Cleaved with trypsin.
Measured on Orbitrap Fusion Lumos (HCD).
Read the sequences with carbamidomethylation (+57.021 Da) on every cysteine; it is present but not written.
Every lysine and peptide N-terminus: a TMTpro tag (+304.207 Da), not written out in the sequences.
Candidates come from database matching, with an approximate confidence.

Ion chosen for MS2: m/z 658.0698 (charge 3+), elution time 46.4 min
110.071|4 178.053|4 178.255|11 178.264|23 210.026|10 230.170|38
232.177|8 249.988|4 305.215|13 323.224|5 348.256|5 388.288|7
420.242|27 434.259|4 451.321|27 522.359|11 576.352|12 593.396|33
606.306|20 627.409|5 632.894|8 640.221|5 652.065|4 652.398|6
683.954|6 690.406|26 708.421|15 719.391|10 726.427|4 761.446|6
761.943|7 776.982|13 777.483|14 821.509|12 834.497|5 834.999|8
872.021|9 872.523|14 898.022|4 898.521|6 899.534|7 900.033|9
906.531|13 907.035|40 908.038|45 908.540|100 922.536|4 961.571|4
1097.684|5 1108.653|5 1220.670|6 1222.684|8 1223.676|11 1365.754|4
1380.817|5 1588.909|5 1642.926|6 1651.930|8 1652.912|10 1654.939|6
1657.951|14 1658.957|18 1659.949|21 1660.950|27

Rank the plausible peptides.
DGEIKLDAAK
Confidence: 99%

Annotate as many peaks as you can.
* 305.22 = whole tag
* 420.24 = b1
* 451.32 = y1
* 522.36 = y2
* 576.35 = b5++
* 593.40 = y3
* 606.31 = b3
* 627.41 = y6++
* 632.89 = b6++
* 652.07 = precursor-H2O+++
* 652.40 = precursor-NH3+++
* 683.95 = y7++
* 690.41 = b7++
* 708.42 = y4
* 719.39 = b4
* 761.45 = b9++
* 761.94 = b9++ isotope
* 776.98 = y9++
* 777.48 = y9++ isotope
* 821.51 = y5